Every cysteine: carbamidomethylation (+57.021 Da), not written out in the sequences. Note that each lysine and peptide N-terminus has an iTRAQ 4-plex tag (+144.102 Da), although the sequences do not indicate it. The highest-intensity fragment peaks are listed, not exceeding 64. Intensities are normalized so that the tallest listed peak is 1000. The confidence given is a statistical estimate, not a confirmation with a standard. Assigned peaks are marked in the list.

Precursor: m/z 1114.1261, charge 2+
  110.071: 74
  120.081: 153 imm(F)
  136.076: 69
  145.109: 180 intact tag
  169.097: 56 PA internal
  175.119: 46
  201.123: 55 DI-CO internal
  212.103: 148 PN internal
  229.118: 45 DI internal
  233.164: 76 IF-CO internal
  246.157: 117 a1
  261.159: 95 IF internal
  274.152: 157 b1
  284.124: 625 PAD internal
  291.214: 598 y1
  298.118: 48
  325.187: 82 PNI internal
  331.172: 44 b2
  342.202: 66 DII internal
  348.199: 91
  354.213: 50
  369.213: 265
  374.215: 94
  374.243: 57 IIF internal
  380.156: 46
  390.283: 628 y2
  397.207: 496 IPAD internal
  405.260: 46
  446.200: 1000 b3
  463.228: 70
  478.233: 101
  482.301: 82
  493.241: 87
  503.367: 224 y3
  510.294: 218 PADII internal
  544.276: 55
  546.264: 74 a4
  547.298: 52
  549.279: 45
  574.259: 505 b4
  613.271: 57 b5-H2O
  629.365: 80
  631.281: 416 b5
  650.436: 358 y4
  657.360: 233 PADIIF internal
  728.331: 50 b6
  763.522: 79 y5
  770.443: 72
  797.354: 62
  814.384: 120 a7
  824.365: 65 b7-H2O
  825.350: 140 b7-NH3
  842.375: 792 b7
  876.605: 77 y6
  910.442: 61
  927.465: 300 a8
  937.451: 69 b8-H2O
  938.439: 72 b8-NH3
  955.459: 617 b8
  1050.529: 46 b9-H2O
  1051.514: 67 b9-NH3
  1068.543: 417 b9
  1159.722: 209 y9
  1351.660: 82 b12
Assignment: EGDQGPNIIPADIIFIVK
Certainty: firm, 99%
PTMs: only the fixed ones
Chemical formula: C97[13C]6H167N23[15N]2O29
Calculated monoisotopic mass: 2226.2504 Da
Intensity explained: 86%
Bonds covered: 15 of 17
Protein: DnaJ homolog subfamily B member 13 (Dnajb13, Q80Y75)
Position in protein: 199-216
Protein's organism: Mus musculus
Order taken from the database: P10-D12

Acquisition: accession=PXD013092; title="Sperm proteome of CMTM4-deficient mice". The analysed material came from Mus musculus. For digestion, trypsin was used. Instrument: Q Exactive.